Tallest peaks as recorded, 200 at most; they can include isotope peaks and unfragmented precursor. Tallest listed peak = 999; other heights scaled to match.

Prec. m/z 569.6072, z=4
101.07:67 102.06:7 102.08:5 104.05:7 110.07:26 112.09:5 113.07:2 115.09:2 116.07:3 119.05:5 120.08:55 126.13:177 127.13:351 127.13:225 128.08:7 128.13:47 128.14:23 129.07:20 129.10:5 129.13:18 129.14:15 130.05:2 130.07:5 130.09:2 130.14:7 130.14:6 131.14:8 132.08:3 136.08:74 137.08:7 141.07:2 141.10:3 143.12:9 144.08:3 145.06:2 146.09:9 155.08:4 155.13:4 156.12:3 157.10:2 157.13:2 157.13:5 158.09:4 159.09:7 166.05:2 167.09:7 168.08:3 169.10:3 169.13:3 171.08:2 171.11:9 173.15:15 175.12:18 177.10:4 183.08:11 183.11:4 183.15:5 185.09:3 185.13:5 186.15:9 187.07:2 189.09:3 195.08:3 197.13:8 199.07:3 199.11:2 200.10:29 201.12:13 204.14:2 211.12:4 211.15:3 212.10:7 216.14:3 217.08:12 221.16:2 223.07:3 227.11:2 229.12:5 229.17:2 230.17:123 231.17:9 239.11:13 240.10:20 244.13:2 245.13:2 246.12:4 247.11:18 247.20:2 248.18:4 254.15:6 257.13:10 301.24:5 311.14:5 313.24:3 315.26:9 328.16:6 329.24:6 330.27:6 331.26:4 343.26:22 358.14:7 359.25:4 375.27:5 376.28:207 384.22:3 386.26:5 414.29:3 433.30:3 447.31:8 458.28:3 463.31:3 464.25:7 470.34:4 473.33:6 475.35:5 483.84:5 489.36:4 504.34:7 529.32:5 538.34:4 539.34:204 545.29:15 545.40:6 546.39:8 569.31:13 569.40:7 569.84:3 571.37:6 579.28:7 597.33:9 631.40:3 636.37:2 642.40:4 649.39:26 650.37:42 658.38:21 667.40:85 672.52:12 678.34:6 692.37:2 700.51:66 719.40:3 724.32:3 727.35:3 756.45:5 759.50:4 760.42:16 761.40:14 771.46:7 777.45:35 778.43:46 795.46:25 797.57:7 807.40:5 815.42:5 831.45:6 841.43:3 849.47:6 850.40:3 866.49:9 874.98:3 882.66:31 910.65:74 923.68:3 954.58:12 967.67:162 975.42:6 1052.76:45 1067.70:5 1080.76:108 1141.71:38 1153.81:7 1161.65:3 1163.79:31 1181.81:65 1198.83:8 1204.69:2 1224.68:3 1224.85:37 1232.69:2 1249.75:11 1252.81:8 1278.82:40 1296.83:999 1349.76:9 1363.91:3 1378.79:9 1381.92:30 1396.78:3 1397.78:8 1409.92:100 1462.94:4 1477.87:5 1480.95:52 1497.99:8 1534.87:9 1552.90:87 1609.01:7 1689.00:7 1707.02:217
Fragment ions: 376.28 is y1 +K(+229.16), 539.34 is y2 +Y, 667.40 is y3 +Q, 795.46 is y4 +Q, 866.49 is y5 +A, 343.26 is b1 +(+229.16)-I, 700.51 is b2 +K(+229.16), 797.57 is b3 +P, 910.65 is b4 +I, 967.67 is b5 +G, 1080.76 is b6 +L, 1181.81 is b7 +T, 1296.83 is b8 +D, 1409.92 is b9 +I, 1480.95 is b10 +A, 1609.01 is b11 +Q, 359.25 is y1-NH3, 649.39 is y3-H2O, 650.37 is y3-NH3, 777.45 is y4-H2O, 778.43 is y4-NH3, 849.47 is y5-NH3, 447.31 is b4-NH3^2, 1163.79 is b7-H2O, 1278.82 is b8-H2O, 1462.94 is b10-H2O, 315.26 is a1, 672.52 is a2, 882.66 is a4, 1052.76 is a6, 1153.81 is a7, 1381.92 is a9, 143.12 is internal IG-CO, 157.13 is internal IA-CO, 171.11 is internal IG, 183.15 is internal PI-CO, 185.13 is internal IA, 189.09 is internal TD-CO, 199.07 is internal TD-H2O, 200.10 is internal AQ, 201.12 is internal DI-CO, 211.15 is internal PI, 217.08 is internal TD, 229.12 is internal DI, 257.13 is internal QQ, 328.16 is internal AQQ, 597.33 is internal PIGLTD, 101.07 is immonium Q, 136.08 is immonium Y, 230.17 is tag ion, 126.13 is reporter, 127.13 is reporter, 127.13 is reporter, 128.13 is reporter, 128.14 is reporter, 129.13 is reporter, 129.14 is reporter, 130.14 is reporter, 130.14 is reporter, 131.14 is reporter, 102.08 is immonium Q 13C, 137.08 is immonium Y 13C, 231.17 is tag ion 13C
Shortlist:
1) (+229.16)-IK(+229.16)PIGLTDIAQQYK(+229.16)	secure
Modified residues: a TMT 6/10/11-plex tag on the N-terminus, a TMT 6/10/11-plex tag on K2 and a TMT 6/10/11-plex tag on K14; Chemical formula: C97[13C]12H182N21[15N]3O27; Precursor error: +3.4 ppm; Bond coverage: 13 of 13; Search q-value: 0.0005; Protein: Fructose-1,6-bisphosphate aldolase (fba, Q0KE54); Position in protein: 332-345; Residues the ladder does not order: none

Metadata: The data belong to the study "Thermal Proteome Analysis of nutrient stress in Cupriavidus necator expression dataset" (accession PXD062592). Source organism: Cupriavidus necator H16. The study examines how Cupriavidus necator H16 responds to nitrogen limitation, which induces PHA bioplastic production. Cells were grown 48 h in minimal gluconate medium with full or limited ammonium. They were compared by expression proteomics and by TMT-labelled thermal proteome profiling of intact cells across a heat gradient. The sample: strain: H16; material: cells. Proteolysis: trypsin. Spectra from Q Exactive. Fragment peaks have been charge-reduced to 1+ wherever their charge could be determined.